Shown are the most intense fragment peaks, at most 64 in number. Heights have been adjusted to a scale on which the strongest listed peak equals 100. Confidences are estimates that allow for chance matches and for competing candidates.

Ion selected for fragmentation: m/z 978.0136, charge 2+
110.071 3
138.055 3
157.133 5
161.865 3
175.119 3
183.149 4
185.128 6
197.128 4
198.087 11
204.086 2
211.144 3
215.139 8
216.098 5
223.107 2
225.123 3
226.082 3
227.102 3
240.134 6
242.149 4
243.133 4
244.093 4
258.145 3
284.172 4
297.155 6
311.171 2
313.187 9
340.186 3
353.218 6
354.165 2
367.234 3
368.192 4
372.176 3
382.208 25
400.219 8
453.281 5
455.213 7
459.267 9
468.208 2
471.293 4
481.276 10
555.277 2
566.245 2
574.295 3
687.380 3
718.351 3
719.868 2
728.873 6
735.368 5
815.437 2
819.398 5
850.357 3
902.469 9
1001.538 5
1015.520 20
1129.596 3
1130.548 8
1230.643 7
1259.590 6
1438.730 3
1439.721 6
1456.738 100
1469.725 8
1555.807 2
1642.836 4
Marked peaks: 175.119: y1 | 459.267: y4 | 574.295: y5 | 687.380: y6 | 815.437: y7 | 902.469: y8 | 1001.538: y9 | 1129.596: y10 | 1230.643: y11 | 1456.738: y13 | 728.873: y13++ | 1555.807: y14 | 1642.836: y15 | 185.128: b2 | 313.187: b3 | 400.219: b4 | 1438.730: y13-H2O | 1439.721: y13-NH3 | 719.868: y13-H2O++ | 382.208: b4-H2O | 481.276: b5-H2O | 157.133: a2 | 197.128: internal-VP | 198.087: internal-QS-H2O | 216.098: internal-QS | 227.102: internal-PE | 242.149: internal-LQ | 555.277: internal-PETQV
Best hit: ALQSVPETQVSQLDNGLR
Estimated probability: 99%
Mods: none; Formula: C82H139N25O30; Monoisotopic mass: 1954.0120 Da; Mass error: +0.3 ppm; Intensity explained: 62%; Protein's organism: Bos taurus; Observed mass: 1954.013 Da; Cleavage: one end was not made by the enzyme; Residues the ladder does not order: A1-L2, P6-E7, N15-L17

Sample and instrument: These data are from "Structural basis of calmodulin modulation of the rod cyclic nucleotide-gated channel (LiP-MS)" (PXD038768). The specimen is from Bos taurus. Sample conditions: material: rod outer segment membranes. Enzyme: trypsin. Run on Orbitrap Exploris 480, fragmented with HCD.